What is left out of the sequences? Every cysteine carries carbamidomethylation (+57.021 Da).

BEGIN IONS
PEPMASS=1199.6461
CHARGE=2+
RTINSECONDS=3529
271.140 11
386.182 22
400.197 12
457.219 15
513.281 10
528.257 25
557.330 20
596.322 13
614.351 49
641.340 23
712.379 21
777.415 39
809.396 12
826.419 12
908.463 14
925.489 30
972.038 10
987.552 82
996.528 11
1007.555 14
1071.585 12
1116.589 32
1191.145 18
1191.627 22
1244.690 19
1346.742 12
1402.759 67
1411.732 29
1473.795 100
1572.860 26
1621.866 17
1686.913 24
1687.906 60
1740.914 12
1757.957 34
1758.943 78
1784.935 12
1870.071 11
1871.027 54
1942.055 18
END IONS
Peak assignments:
- 557.330: y5
- 614.351: y6
- 777.415: y7
- 987.552: y9
- 1116.589: y10
- 1244.690: y11
- 1402.759: y13
- 1473.795: y14
- 1572.860: y15
- 1686.913: y16
- 1757.957: y17
- 1871.027: y18
- 1942.055: y19
- 386.182: b3
- 457.219: b4
- 528.257: b5
- 641.340: b6
- 712.379: b7
- 826.419: b8
- 925.489: b9
- 996.528: b10
- 1411.732: b14
- 1621.866: b16
- 1784.935: b17
- 1740.914: y17-NH3
- 809.396: b8-NH3
- 908.463: b9-NH3
- 271.140: internal AQA
Call: WAQAALANVAGTKEPIYGPEAIK
Assignment confidence: near certain
Formula: C110H172N28O32
Theoretical neutral mass: 2397.2692 Da
Protein's organism: Sordaria macrospora
Measured neutral mass: 2397.278 Da
Residues whose order the peaks leave open: W1-Q3, G11-T12, P15-I16, P19-K23

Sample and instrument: Source organism: Sordaria macrospora. Sample conditions: strain: R19027 (wild type); genotype: wild type; genome: PRJNA391581; material: mycelium; time: 7 days; medium: BMM liquid medium; method: trypsin digestion, pH 8. The digestion used trypsin.